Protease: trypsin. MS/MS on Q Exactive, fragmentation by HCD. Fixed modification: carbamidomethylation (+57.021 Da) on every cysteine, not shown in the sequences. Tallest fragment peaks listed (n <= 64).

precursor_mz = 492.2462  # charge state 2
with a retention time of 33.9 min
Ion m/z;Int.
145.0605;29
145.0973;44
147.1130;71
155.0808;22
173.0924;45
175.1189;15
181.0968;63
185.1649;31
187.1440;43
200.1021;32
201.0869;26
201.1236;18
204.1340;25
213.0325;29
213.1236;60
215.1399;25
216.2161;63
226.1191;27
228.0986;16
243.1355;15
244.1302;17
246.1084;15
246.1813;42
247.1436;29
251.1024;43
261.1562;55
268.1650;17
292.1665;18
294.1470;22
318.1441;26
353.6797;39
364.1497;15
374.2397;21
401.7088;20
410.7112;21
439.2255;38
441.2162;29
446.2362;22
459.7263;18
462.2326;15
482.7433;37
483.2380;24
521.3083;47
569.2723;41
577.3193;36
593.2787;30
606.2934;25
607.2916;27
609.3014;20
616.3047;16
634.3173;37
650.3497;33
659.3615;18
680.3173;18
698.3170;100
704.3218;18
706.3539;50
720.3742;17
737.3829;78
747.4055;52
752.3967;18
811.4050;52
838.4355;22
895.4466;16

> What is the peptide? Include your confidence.
ATIEQFM[Oxidation]K, probability 95%

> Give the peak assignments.
698.3170 y5, 147.1130 y1, 747.4055 y6-CH4SO, 811.4050 y6, 173.0924 b2, 145.0973 a2, 569.2723 y4, 634.3173 y5-CH4SO, 441.2162 y3, 483.2380 prec-H2O++, 155.0808 b2-H2O, 294.1470 y2, 680.3173 y5-H2O, 268.1650 b3-H2O

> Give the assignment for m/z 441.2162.
You are looking at y3 at m/z 441.2162, which corresponds to the last 3 residues (FMK), charge 1+.

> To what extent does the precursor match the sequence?
The computed m/z is 492.2470; the error is therefore -1.5 ppm.

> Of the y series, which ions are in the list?
y1, y2, y3, y4, y5 and y6.

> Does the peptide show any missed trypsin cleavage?
It has none.